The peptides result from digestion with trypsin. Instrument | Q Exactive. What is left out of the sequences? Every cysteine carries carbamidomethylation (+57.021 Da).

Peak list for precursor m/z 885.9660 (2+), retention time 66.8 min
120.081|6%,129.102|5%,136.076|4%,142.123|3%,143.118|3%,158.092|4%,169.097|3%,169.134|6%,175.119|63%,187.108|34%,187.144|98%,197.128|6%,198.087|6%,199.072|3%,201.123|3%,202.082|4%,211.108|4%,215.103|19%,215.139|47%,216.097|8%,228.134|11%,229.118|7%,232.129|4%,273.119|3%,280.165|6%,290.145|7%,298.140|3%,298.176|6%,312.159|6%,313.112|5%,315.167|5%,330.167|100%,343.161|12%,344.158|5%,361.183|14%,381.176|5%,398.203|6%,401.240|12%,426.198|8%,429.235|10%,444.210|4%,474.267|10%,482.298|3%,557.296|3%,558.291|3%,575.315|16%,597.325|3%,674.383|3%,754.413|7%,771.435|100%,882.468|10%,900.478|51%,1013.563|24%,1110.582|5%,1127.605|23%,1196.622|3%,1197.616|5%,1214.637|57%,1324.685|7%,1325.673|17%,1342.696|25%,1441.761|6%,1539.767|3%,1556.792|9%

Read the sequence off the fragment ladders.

Precursor record: m/z 885.9660 | charge 2+ | neutral mass 1769.917 Da.

y series (read from the C-terminus; start 19.018, water plus a proton):
y1 175.119: +156.101 = R
y2 290.145: +115.026 = D
y3 361.183: +71.038 = A
y4 474.267: +113.084 = L/I
y5 575.315: +101.048 = T
y6 674.383: +99.068 = V
y7 771.435: +97.052 = P
y8 900.478: +129.043 = E
y9 1013.563: +113.085 = L/I
y10 1127.605: +114.042 = N
y11 1214.637: +87.032 = S
y12 1342.696: +128.059 = Q
y13 1441.761: +99.065 = V
y14 1556.792: +115.031 = D
Mass difference, last y ion to MH+: 214.13 = a gap, perhaps L/I + T

From a start of one proton (1.007), the b ions read from the N-terminal end:
b2 215.139: +214.132 = a gap, perhaps L/I + T
b3 330.167: +115.028 = D
b4 429.235: +99.068 = V
b5 557.296: +128.061 = Q
b 1196.622: +639.326 = residues left unassigned

The steps fix [214.132 Da]DVQSNLEPVTLADR, where a mass stands for residues that they leave open. L = Leu or Ile.

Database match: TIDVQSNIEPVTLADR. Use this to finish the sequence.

TI accounts for the 214.132 gap (calc. 214.132).
Its calculated mass is 1769.916 Da, and the precursor gives 1769.917.

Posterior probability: 0.99
Assigned peaks: 158.09: y1-NH3; 175.12: y1; 187.11: int. DV-CO; 187.14: a2; 197.13: b2-H2O; 198.09: int. QS-H2O; 201.12: int. VT; 202.08: int. SN; 215.10: int. DV; 215.14: b2; 216.10: int. QS; 228.13: int. VQ; 229.12: int. ID; 273.12: y2-NH3; 280.17: int. PVT-H2O; 290.15: y2; 298.18: int. PVT; 312.16: b3-H2O; 315.17: int. VQS; 330.17: b3; 343.16: int. DVQ; 344.16: y3-NH3; 361.18: y3; 401.24: a4; 429.24: b4; 444.21: int. SNIE; 474.27: y4; 482.30: int. PVTLA; 557.30: b5; 558.29: y5-NH3; 575.32: y5; 597.33: int. PVTLAD; 674.38: y6; 754.41: y7-NH3; 771.44: y7; 882.47: y8-H2O; 900.48: y8; 1013.56: y9; 1110.58: y10-NH3; 1127.61: y10; 1196.62: b11; 1197.62: y11-NH3; 1214.64: y11; 1324.69: y12-H2O; 1325.67: y12-NH3; 1342.70: y12; 1441.76: y13; 1539.77: y14-NH3; 1556.79: y14